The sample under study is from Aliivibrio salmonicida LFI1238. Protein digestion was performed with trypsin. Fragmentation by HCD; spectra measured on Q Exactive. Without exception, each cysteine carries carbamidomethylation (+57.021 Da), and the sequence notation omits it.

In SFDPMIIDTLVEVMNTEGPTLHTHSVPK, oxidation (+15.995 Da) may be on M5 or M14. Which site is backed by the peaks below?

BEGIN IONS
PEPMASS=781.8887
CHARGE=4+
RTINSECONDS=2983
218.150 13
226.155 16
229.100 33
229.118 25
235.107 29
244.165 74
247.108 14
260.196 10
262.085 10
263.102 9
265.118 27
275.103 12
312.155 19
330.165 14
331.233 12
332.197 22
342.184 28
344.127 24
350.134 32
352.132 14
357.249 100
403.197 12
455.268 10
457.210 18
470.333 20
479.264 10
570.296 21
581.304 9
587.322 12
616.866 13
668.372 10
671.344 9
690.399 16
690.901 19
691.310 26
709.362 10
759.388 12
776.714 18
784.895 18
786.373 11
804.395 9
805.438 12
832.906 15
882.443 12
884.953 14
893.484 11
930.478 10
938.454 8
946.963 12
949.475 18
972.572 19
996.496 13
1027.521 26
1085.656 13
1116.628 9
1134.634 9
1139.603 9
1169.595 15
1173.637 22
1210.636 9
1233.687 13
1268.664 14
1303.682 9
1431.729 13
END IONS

The assignment to M14 agrees with b6 at 691.310, y15^2+ at 832.906 and y18^2+ at 996.496, while the assignment to M5 does not. Site = M14; peptide = SFDPMIIDTLVEVM(ox)NTEGPTLHTHSVPK.

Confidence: 99%
Marked peaks:
| m/z | ion |
|---|---|
| 244.165 | y2 |
| 350.134 | b3 |
| 235.107 | b2 |
| 342.184 | int(PMI) |
| 691.310 | b6 |
| 344.127 | int(DPM) |
| 1173.637 | y11 |
| 570.296 | int(PMIID) |
| 312.155 | int(IDT-18) |
| 457.210 | int(DPMI) |
| 226.155 | y2-18 |
| 832.906 | y15^2+ |
| 330.165 | int(IDT) |
| 996.496 | y18^2+ |
| 805.438 | y7 |
| 882.443 | y16^2+ |
| 946.963 | y17^2+ |
| 759.388 | y14^2+ |
| 587.322 | y11^2+ |
| 668.372 | y6 |
| 455.268 | int(PMII) |
| 804.395 | b7 |
| 671.344 | int(PMIIDT) |
| 938.454 | y17-17^2+ |
Further peaks fit a co-eluting peptide: ALFFIDKDLAVLAK, charge 2, m/z 782.46; its peaks: y2 218.150, y3 331.233, b3 332.197, b4 479.264, y9 972.572, y10 1085.656, b11 1233.687